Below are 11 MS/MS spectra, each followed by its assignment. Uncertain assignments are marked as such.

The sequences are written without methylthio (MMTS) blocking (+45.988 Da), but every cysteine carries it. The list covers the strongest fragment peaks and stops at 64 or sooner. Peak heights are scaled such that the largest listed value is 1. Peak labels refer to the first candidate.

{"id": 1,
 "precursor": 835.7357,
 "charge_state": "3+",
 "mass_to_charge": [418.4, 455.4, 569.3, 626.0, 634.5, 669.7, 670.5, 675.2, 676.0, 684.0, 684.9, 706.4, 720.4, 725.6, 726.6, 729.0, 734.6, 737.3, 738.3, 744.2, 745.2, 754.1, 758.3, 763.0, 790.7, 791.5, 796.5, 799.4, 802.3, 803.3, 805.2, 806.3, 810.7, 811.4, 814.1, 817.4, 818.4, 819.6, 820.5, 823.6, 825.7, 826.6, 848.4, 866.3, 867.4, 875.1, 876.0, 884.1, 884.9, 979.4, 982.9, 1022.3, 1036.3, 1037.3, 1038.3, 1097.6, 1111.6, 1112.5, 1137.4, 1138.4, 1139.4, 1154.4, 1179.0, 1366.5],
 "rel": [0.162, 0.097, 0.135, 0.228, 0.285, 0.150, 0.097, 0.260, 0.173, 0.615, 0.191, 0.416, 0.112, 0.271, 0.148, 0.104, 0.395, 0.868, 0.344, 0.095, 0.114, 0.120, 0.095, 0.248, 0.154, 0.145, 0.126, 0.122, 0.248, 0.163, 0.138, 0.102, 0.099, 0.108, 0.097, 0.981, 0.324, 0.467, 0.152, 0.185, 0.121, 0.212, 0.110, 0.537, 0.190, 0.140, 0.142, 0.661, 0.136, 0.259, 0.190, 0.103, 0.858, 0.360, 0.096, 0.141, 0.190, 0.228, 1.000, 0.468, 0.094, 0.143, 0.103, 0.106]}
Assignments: y6 737.3, y7 +E 866.3, y8 +L 979.4, y9 +G 1036.3, y10 +T 1137.4, y21(2+) 1154.4, b10 1022.3, b12(2+) +MN 634.5, b13 +V 1366.5, b13(2+) 684.0, b14(2+) +T 734.6, b15(2+) +G 763.0, b16(2+) +L 819.6, b17(2+) +E 884.1, b21(2+) 1097.6, b22(2+) +Y 1179.0, y6 iso1 738.3, y7 iso1 867.4, y9 iso1 1037.3, y10 iso1 1138.4
Best candidate: VPGGDKPELEMNVTGLEPNSEYK with an M+2 precursor (confidence 85%) or VPGGDKPELEMN(+0.98)VTGLEPNSEYK with an M+1 precursor (confidence 10%)
Either deamidation, or the instrument picked a heavier isotope.

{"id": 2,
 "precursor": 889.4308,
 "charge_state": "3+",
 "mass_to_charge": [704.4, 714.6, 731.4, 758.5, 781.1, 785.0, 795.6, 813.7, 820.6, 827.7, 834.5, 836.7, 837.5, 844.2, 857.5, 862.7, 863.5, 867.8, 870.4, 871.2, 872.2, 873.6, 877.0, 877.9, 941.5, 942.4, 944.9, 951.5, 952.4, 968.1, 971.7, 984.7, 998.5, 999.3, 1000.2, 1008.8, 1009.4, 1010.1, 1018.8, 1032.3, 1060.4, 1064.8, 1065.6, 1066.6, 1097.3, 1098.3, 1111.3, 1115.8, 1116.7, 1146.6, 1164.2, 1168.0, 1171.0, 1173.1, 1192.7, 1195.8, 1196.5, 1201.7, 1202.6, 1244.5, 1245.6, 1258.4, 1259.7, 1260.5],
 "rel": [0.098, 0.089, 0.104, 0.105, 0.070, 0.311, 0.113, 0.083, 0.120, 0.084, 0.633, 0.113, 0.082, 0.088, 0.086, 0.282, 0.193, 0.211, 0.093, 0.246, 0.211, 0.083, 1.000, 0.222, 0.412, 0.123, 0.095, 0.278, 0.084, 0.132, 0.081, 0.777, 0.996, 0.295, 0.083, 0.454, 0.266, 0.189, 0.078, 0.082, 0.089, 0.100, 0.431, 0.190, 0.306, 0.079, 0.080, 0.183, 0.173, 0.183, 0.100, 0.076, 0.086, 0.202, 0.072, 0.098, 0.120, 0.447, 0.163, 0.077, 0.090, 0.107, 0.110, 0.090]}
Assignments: y6 731.4, y8 +PI 941.5, y9 +G 998.5, y11 +M(+15.99)V 1244.5, y12(2+) +Y 704.4, y14(2+) +AF 813.7, b10 1111.3, b11 +F 1258.4, b13(2+) +YM(+15.99) 785.0, b14(2+) +V 834.5, b17(2+) +GPI 968.1, b20(2+) +EEV 1146.6, b15(2+) or y15(2+) 862.7, b19(2+) or y10 1097.3, y8 iso1 942.4, y9 iso1 999.3
Best candidate: GEYDHLPEVAFYM(+15.99)VGPIEEVVQK with an M+1 precursor (confidence 80%) or GEYDHLPEVAFYM(+15.99)VGPIEEVVQ(+0.98)K (confidence 20%)
Either deamidation, or the instrument picked a heavier isotope.

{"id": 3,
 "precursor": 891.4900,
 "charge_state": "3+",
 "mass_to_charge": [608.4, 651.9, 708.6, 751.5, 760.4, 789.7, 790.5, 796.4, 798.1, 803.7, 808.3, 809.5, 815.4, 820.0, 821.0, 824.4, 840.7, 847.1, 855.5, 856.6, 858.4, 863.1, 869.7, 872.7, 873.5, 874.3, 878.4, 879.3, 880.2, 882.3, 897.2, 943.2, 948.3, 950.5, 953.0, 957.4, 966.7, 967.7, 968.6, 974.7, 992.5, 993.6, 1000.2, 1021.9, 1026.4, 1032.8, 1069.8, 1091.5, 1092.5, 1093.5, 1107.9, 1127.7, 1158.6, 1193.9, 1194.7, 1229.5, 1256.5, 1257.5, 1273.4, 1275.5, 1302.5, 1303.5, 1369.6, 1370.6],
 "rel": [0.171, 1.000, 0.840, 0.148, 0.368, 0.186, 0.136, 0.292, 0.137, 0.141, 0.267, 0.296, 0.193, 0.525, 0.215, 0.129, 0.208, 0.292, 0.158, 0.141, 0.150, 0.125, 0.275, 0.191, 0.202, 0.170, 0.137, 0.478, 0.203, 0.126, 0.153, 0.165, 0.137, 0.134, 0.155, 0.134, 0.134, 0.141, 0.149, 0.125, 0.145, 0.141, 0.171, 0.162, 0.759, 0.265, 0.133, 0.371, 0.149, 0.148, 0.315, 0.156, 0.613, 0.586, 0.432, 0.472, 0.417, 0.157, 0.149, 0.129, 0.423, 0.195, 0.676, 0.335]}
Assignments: y7 808.3, y10 +PGE 1091.5, y12 +PN 1302.5, y12(2+) 651.9, y13(2+) +L 708.6, y16(2+) +LTY 897.2, y22(2+) 1193.9, b9 879.3, b10 +L 992.5, b12 +TY 1256.5, b13 +L 1369.6, b20(2+) or y19(2+) 1032.8, b9 iso1 880.2, y10 iso1 1092.5, b12 iso1 1257.5, y12 iso1 1303.5, b13 iso1 1370.6
Best candidate: GVQPLLDGVLTYLPNPGEVTNYALK with an M+1 precursor (confidence 90%)

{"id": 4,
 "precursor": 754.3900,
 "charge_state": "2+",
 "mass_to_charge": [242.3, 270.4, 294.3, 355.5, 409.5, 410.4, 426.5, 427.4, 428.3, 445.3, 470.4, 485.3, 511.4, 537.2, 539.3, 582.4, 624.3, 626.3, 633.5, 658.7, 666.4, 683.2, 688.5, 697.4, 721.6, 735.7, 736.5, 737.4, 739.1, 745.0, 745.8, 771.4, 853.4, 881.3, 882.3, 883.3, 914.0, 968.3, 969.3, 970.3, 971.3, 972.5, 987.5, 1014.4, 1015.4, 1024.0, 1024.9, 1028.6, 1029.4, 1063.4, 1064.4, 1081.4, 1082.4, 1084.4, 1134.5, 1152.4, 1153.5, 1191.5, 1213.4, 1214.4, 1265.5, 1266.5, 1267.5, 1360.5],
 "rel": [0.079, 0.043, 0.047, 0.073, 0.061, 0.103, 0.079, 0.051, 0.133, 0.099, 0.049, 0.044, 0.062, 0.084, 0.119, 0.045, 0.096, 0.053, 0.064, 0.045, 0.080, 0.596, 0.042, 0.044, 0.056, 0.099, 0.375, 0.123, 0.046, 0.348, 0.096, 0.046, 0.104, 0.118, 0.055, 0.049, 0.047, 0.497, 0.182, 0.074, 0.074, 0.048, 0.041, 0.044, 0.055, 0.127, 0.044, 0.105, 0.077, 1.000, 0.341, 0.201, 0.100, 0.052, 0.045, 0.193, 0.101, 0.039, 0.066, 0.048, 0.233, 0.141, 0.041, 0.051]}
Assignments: y4 537.2, y7 +QSE 881.3, y8 +S 968.3, y9 +L 1081.4, y10 +A 1152.4, y11 +L 1265.5, y12(2+) +Q 697.4, b5 539.3, b6 +S 626.3, b10 1084.4, b11 +E 1213.4, b12 +F 1360.5, y9-H2O 1063.4, y10-H2O 1134.5, y11-H2O(2+) 624.3, a5 511.4, prec-H2O(2+) 745.0, y7 iso1 882.3, y8 iso1 969.3, y9-H2O iso1 1064.4, y9 iso1 1082.4, y10 iso1 1153.5, b11 iso1 1214.4, y11 iso1 1266.5
Best candidate: LQLALSQSENEFK with an M+1 precursor (confidence 99%)

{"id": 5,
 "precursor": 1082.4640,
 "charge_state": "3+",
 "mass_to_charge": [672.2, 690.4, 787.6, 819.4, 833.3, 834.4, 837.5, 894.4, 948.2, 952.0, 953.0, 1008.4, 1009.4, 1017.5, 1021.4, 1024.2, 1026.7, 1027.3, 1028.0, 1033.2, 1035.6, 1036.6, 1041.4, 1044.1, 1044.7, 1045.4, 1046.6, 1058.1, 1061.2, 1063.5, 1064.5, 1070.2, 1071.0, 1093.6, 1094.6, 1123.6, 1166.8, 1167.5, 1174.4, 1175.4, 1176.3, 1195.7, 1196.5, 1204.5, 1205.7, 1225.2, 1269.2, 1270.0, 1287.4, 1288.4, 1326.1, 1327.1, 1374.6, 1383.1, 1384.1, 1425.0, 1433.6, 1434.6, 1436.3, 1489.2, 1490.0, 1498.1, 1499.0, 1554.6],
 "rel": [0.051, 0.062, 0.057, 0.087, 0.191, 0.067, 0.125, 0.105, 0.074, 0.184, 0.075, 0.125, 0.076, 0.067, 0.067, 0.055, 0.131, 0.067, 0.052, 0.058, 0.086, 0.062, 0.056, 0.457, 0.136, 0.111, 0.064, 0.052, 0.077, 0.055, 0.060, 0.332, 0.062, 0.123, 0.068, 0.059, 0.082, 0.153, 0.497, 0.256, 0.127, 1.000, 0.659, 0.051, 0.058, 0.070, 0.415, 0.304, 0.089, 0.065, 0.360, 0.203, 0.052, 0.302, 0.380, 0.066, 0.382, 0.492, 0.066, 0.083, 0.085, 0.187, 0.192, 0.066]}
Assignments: y7 833.3, y8 +D 948.2, y10 +PE 1174.4, y11 +L 1287.4, y16(2+) 952.0, y17(2+) +L 1008.4, y18(2+) +A 1044.1, y19(2+) +V 1093.6, y20(2+) +F 1166.8, y21(2+) +G 1195.7, y22(2+) +F 1269.2, y23(2+) +N 1326.1, y24(2+) +N 1383.1, y25(2+) +T 1433.6, y26(2+) +E 1498.1, b18(2+) 1035.6, y5-NH3 672.2, y26-H2O(2+) 1489.2, b9-NH3 1041.4, b18-H2O(2+) 1026.7, y15(2+) or b8-NH3 894.4, y7 iso1 834.4, y10 iso1 1175.4, y11 iso1 1288.4
Best candidate: FTETNNFGFVALDITHCLPEDSGTYTCR with an M+2 precursor (confidence 98%)

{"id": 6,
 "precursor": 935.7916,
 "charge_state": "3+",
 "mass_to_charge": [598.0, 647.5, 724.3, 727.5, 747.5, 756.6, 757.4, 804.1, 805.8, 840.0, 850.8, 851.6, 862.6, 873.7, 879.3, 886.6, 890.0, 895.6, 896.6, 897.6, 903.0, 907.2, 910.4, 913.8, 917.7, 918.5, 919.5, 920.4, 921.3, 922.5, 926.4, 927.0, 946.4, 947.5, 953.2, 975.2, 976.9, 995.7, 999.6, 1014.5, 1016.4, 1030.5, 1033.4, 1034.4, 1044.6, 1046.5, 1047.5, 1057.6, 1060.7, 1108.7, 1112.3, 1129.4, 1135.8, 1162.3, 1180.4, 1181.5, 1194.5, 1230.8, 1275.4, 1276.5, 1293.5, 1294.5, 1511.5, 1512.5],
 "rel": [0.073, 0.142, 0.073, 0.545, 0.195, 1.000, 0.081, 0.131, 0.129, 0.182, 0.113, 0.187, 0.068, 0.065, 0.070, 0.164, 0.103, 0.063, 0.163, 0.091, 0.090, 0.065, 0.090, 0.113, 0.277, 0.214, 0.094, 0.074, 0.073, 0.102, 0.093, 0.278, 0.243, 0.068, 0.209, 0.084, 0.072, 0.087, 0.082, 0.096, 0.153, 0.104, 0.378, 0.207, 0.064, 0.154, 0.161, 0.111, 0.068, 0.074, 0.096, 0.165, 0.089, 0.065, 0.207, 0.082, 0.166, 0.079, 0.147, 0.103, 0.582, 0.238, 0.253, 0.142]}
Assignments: y9 946.4, y10 +S 1033.4, y11 +F 1180.4, y14 +PSF 1511.5, y14(2+) 756.6, y15(2+) +V 805.8, y16(2+) +F 879.3, b10 1047.5, b11 +F 1194.5, b12 +V 1293.5, b16(2+) 886.6, y10-NH3 1016.4, y9 iso1 947.5, y10 iso1 1034.4, y11 iso1 1181.5, b12 iso1 1294.5, y14 iso1 1512.5
Best candidate: FSTLNVNAAEFVPSFFSPSQSDSPTK with an M+1 precursor (confidence 90%)

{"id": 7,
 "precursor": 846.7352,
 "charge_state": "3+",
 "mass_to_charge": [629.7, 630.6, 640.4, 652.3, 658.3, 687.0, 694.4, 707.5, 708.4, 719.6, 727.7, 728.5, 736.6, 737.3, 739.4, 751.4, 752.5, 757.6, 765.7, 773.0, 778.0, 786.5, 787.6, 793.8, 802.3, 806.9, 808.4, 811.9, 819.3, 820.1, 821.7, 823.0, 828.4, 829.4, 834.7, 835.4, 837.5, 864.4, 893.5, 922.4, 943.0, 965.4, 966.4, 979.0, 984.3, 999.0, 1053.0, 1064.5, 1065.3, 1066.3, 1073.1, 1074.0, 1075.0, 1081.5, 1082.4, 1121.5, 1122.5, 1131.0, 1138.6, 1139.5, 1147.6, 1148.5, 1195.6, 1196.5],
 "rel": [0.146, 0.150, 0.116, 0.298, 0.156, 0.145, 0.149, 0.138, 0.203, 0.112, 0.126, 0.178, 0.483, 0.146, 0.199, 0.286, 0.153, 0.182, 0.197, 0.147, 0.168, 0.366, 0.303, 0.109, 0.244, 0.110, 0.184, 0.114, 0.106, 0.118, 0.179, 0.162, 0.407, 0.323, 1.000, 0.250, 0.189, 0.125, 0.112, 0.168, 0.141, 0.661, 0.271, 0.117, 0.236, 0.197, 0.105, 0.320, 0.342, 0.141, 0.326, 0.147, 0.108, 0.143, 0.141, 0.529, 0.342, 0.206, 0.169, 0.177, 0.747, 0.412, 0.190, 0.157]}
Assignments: y6 652.3, y7 +V 751.4, y8 +I 864.4, y9 +T 965.4, y10 +V 1064.5, y11 +G 1121.5, y12(2+) +H 629.7, y15(2+) +DVN 793.8, y18(2+) +NKQ 979.0, y20(2+) +ST 1073.1, y21(2+) +C 1147.6, b9 1065.3, b12(2+) +VNH 708.4, b14(2+) +GV 786.5, b16(2+) +TI 893.5, b17(2+) +V 943.0, b19(2+) +GY 1053.0, b20(2+) +G 1081.5, b21(2+) +V 1131.0, b22(2+) +E 1195.6, b13(2+) or y14(2+) 736.6, y7 iso1 752.5, y9 iso1 966.4, b9 iso1 1066.3, y11 iso1 1122.5
Best candidate: NQCSTNKQDVNHGVTIVGYGVEK with an M+2 precursor (confidence 99%)

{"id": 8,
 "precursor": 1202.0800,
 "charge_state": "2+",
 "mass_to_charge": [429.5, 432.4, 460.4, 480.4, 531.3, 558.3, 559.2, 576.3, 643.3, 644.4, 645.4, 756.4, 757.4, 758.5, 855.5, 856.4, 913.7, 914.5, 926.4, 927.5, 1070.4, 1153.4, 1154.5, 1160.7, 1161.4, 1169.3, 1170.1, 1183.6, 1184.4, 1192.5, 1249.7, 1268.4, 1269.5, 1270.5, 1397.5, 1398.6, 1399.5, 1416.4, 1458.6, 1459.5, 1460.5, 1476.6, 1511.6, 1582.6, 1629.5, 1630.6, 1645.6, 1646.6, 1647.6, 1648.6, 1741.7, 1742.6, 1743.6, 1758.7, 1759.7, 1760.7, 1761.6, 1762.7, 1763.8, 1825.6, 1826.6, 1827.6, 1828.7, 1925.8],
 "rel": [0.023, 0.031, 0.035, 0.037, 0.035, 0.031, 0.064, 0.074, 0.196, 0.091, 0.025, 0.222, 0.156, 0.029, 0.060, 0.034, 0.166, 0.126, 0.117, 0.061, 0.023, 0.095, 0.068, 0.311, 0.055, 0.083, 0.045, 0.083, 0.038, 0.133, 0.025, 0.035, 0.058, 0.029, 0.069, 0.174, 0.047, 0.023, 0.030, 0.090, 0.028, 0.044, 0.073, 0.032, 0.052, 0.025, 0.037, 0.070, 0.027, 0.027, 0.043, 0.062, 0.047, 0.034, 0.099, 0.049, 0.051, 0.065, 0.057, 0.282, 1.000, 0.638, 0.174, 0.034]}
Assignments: y5 643.3, y6 +I 756.4, y7 +V 855.5, y8 +A 926.4, y11 +DQ(+0.98)V 1269.5, y12 +E 1398.6, y13 +I 1511.6, y14 +A 1582.6, y16 +PM(+15.99) 1826.6, y16(2+) 913.7, y17 +V 1925.8, b5 576.3, b13 1476.6, b15 +AV 1646.6, b16 +I 1759.7, b5-H2O 558.3, b5-NH3 559.2, b13-H2O 1458.6, b13-NH3 1459.5, b16-H2O 1741.7, b16-NH3 1742.6, prec-H2O(2+) 1192.5, y5 iso1 644.4, y7 iso1 856.4, y8 iso1 927.5, y11 iso1 1270.5, y12 iso1 1399.5, b13-NH3 iso1 1460.5, b15 iso1 1647.6, b16-NH3 iso1 1743.6, b16 iso1 1760.7, y16 iso1 1827.6
Best candidate: QGQYVPM(+15.99)AIEDQ(+0.98)VAVIYCGVR with an M+1 precursor (confidence 90%)

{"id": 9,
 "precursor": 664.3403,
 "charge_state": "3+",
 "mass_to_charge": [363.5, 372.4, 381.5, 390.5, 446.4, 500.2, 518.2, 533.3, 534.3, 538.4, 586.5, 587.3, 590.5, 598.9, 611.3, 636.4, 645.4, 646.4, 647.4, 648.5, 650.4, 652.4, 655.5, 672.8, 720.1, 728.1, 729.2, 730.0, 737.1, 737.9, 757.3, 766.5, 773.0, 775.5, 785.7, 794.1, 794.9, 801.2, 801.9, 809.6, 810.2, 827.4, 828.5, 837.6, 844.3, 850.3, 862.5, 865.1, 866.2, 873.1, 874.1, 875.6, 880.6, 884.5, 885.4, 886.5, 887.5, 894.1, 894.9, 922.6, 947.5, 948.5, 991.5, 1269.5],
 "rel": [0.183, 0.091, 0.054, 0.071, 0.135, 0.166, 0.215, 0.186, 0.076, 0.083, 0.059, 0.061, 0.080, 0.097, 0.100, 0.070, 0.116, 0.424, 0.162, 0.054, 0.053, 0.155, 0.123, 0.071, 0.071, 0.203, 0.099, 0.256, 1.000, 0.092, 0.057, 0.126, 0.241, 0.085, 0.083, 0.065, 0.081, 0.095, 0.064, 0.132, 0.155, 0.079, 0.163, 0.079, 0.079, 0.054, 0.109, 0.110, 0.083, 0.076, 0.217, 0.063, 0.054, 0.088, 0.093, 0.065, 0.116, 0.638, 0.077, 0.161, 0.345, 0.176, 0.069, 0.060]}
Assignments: y4 446.4, y5 +S 533.3, y6 +I 646.4, y7 +E 775.5, y8 +S 862.5, y9 +E 991.5, y14(2+) 737.1, y15(2+) +Q 801.2, b4 518.2, b12(2+) 672.8, b14(2+) +IS 773.0, b15(2+) +E 837.6, b16(2+) +I 894.1, y14-H2O(2+) 728.1, b15-H2O(2+) 828.5, a5 587.3, b4-H2O or b9(2+) 500.2, y5 iso1 534.3, y6 iso1 647.4
Best candidate: EFLQPGDVLESEISEIGK with an M+1 precursor (confidence 99%)

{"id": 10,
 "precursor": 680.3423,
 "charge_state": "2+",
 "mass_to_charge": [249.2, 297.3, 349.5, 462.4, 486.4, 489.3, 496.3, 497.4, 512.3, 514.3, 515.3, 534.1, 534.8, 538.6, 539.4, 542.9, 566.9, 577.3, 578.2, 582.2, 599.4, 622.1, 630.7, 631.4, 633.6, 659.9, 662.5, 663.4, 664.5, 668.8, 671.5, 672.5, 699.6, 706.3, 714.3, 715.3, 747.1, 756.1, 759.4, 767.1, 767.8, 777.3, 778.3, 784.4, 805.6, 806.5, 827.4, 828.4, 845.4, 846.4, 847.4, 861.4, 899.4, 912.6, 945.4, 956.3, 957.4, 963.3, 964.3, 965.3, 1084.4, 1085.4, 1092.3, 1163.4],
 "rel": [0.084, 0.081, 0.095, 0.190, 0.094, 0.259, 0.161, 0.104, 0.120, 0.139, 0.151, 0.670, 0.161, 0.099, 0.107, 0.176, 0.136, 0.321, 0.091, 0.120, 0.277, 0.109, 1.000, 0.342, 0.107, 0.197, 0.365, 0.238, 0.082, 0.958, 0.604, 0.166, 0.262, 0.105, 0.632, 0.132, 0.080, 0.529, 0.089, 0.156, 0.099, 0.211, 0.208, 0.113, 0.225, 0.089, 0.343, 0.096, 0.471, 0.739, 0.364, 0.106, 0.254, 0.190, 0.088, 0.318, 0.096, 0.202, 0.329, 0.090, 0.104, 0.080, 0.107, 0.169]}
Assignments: y5 577.3, y6 +E 706.3, y7 +A 777.3, y8 +W 963.3, y9 +Q(+0.98) 1092.3, y10 +A 1163.4, y10(2+) 582.2, y11(2+) +P 630.7, b8 912.6, b10 +AT 1084.4, y7-H2O 759.4, y8-H2O 945.4, prec-H2O(2+) 671.5, y5 iso1 578.2, b10 iso1 1085.4
Best candidate: VPAQ(+0.98)WAEEATEK (confidence 40%) or VPAQWAEEATEK with an M+1 precursor (confidence 5%)
Either deamidation, or the instrument picked a heavier isotope.

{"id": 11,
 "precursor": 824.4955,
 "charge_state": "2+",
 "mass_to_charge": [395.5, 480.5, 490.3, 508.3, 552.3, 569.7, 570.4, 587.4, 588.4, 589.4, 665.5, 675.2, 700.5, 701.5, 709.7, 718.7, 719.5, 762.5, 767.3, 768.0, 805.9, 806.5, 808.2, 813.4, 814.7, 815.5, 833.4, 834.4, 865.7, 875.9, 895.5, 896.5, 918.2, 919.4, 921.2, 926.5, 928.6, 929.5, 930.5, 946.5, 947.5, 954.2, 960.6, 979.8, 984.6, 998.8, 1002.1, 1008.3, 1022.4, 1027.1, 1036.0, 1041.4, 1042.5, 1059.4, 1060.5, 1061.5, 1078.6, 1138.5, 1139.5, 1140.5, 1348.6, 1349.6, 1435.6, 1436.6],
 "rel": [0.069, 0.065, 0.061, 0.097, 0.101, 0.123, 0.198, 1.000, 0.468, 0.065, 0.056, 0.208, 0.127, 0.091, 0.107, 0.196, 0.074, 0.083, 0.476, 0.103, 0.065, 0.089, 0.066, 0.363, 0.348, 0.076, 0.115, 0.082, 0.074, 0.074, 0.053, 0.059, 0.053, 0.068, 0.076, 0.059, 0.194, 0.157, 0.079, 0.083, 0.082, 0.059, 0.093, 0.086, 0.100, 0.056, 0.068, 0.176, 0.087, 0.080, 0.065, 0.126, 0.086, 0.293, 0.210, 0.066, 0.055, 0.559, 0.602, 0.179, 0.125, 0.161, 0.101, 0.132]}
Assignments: y5 587.4, y7 +LI 813.4, y8 +D 928.6, y10 +PI 1138.5, y10(2+) 569.7, y12 +PL 1348.6, y12(2+) 675.2, y13 +S 1435.6, y14(2+) +P 767.3, b5 508.3, b8 +PID 833.4, b9 +L 946.5, b10 +I 1059.4, y6 or b7-H2O 700.5, y13(2+) or b7 718.7, y9 or b10-H2O 1041.4, prec-H2O(2+) 814.7, y5 iso1 588.4, b10 iso1 1060.5
Best candidate: IPSPLPIDLIPPAFR with an M+2 precursor (confidence 99%)

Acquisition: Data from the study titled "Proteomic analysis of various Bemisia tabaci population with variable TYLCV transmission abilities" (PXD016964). Species of origin: Bemisia tabaci. Recorded for this sample: material: whole adult insects; medium: cotton seedlings. Proteins were digested with trypsin. Run on LTQ Orbitrap Velos. Low-resolution MS/MS; allow 0.5 m/z on fragment masses.